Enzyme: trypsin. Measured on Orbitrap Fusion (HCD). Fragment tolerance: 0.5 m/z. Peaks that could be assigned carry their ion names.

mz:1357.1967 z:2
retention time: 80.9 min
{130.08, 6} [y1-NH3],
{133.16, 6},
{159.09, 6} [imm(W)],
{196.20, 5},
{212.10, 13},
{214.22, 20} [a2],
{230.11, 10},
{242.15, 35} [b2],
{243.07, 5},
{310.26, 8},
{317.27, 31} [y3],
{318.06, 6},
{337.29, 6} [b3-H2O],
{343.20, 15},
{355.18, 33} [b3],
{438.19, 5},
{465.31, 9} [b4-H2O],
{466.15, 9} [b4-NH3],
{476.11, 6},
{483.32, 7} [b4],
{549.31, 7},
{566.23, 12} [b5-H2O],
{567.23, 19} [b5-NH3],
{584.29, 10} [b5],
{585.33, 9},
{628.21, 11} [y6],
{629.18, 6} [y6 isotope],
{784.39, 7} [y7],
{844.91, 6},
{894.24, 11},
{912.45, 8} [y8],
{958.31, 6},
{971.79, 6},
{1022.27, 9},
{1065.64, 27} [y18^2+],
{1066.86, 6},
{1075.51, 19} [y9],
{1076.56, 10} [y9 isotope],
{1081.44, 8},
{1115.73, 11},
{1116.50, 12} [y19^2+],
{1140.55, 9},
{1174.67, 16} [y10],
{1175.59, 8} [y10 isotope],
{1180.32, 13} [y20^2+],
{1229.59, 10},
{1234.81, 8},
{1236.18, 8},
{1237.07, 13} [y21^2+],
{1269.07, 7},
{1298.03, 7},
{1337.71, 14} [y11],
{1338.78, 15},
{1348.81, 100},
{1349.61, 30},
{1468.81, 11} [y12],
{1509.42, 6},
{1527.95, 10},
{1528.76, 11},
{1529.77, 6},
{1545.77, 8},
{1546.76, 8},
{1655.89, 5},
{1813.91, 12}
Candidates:
* QLIQTPYGSAWMYVYQRPVDGLK [99%]
PTMs: none
Formula: C126H189N31O34S
Monoisotopic mass: 2712.3734 Da
Mass error: +2.0 ppm
Explained intensity: 48%
Bond coverage: 12 of 22
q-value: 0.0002
Neutral mass: 2712.379 Da
Order taken from the database: Q1-L2, P6-W11, P18-D20, G21-K23